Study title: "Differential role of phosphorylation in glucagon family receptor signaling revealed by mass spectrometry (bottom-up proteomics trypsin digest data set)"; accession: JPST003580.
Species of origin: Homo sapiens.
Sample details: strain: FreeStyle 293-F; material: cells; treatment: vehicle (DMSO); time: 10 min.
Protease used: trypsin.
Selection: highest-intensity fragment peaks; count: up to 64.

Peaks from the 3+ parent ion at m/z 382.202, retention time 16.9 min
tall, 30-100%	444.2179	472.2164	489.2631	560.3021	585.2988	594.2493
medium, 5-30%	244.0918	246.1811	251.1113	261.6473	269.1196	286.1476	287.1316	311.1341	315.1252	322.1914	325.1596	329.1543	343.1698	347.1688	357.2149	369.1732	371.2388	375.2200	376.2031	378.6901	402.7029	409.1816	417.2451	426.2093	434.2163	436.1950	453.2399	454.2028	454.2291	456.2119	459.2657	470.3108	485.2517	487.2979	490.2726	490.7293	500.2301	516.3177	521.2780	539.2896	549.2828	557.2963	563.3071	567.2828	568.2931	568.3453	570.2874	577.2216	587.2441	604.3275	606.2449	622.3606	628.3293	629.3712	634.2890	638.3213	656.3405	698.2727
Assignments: 246.18 (y2 +VK), 375.22 (y3 +E), 489.26 (y4 +N), 560.30 (y5 +A), 286.15 (b2 +ER), 343.17 (b3 +G), 472.22 (b4 +E), 585.30 (b5 +L), 656.34 (b6 +A), 357.21 (y3-H2O), 269.12 (b2-NH3), 325.16 (b3-H2O), 454.20 (b4-H2O), 567.28 (b5-H2O), 638.32 (b6-H2O), 444.22 (a4), 376.20 (precursor-H2O+++)
Sequence: ERGELANEVK
Confidence in the match: 99%
Molecular formula: C47H81N15O18
Calculated mass: 1143.5884 Da
Share of listed intensity explained: 42%
Bond coverage: 7 of 9
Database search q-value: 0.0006
Measured neutral mass: 1143.584 Da
Specificity: one end was not made by the enzyme
Order taken from the database: E1-R2, V9-K10